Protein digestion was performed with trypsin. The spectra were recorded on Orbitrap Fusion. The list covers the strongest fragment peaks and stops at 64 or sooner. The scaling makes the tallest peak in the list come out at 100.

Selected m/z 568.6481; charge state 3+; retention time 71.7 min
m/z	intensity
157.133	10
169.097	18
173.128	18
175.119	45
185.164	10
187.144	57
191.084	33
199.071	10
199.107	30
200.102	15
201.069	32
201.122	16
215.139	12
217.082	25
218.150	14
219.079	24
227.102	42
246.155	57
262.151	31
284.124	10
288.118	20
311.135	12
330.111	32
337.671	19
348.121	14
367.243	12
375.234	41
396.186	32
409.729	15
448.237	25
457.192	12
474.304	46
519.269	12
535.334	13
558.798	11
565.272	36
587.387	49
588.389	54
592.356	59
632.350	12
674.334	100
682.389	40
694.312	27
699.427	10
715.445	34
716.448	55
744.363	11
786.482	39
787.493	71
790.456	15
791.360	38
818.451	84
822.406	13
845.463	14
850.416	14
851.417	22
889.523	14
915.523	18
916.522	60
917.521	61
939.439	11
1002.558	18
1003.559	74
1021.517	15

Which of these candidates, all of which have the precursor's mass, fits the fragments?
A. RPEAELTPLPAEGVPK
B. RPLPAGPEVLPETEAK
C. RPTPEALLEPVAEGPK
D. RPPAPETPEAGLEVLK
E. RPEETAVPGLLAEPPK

Option B. The matched b and y ions number 0 for A, 10 for B, 0 for C, 0 for D and 0 for E.

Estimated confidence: high
Matched peaks: 674.334 y(6), 818.451 b(8), 917.521 b(9), 592.356 b(6), 175.119 b(3)-H2O++, 448.237 y(4), 337.671 y(6)++, 201.122 y(2)-NH3, 790.456 a(8), 409.729 b(8)++, 218.150 y(2), 889.523 a(9), 535.334 b(5), 367.243 b(3), 457.192 int. PETE, 284.124 int. GPE